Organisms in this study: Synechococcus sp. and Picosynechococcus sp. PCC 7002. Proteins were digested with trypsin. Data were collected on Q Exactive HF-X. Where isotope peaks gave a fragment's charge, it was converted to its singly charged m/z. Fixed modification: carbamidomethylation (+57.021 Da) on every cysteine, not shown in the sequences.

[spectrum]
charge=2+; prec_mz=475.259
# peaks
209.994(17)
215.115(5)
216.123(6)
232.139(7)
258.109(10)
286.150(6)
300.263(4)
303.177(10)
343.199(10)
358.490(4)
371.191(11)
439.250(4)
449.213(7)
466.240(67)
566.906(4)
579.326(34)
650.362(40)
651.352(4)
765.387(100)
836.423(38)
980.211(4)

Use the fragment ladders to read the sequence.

Precursor: m/z 475.259; charge: 2+; neutral mass: 948.503 Da.

Beginning at water plus a proton (19.018), read the y ions from the C-terminus:
y2 232.139: +213.121 = a gap that may be G + R, or N + V (this step gives no order)
y3 303.177: +71.038 = A
y4 466.240: +163.063 = Y
y5 579.326: +113.086 = L/I
y6 650.362: +71.036 = A
y7 765.387: +115.025 = D
y8 836.423: +71.036 = A
Taking the last y ion from MH+ leaves 113.09 = L/I

From these steps alone: LADALYA<gap 213.121>. L stands for leucine or isoleucine, which have the same mass.

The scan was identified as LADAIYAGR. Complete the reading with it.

GR accounts for the 213.121 gap (calc. 213.123).
Peptide mass: 948.503 Da (calculated).

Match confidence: very high, 99%
Peak labels:
m/z 215.115: y(2)-NH3
m/z 232.139: y(2)
m/z 258.109: internal ADA
m/z 286.150: y(3)-NH3
m/z 303.177: y(3)
m/z 343.199: a(4)
m/z 371.191: b(4)
m/z 449.213: y(4)-NH3
m/z 466.240: y(4)
m/z 579.326: y(5)
m/z 650.362: y(6)
m/z 765.387: y(7)
m/z 836.423: y(8)